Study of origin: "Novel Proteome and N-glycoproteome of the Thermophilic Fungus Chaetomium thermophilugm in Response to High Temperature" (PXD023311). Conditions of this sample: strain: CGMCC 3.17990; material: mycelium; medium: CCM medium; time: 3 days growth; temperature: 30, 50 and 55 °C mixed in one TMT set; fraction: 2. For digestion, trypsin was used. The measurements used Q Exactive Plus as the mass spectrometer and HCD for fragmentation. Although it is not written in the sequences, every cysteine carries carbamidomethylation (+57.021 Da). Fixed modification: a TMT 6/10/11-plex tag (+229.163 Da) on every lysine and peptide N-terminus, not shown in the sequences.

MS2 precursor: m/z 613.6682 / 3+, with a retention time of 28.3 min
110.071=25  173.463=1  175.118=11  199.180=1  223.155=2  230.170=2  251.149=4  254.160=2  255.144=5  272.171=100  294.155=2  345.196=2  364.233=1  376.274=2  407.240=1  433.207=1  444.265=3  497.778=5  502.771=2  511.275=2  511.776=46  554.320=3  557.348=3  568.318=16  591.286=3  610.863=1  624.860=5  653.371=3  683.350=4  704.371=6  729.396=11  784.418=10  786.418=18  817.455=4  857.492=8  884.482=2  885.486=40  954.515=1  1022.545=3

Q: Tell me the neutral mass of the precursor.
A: (m/z − 1.00728) × 3 = 1837.983 Da.

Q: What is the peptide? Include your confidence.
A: DVLGDGVHLIGFDPR
Chance of being right: 0.99
Next best: none found

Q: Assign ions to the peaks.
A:
Imm-H	110.071
y1	175.118
int. HL-28	223.155
tag ion	230.170
int. HL	251.149
y2-18	254.160
y2-17	255.144
y2	272.171
int. GVH	294.155
b1	345.196
int. HLI	364.233
int. GVHL	407.240
int. IGFD	433.207
b2	444.265
b8-18^2	502.771
b8^2	511.776
b3	557.348
b9^2	568.318
y5	591.286
b10^2	624.860
b11^2	653.371
y6	704.371
b5	729.396
b13^2	784.418
b6	786.418
y7	817.455
a7	857.492
b7	885.486
y8	954.515
b8	1022.545

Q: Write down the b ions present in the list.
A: b1, b2, b3, b5, b6, b7, b8, b9, b10, b11 and b13.

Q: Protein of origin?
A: Peptidase S33 tripeptidyl aminopeptidase-like C-terminal domain-containing protein (CTHT_0019240, G0S310, Chaetomium thermophilum), residues 131 to 145.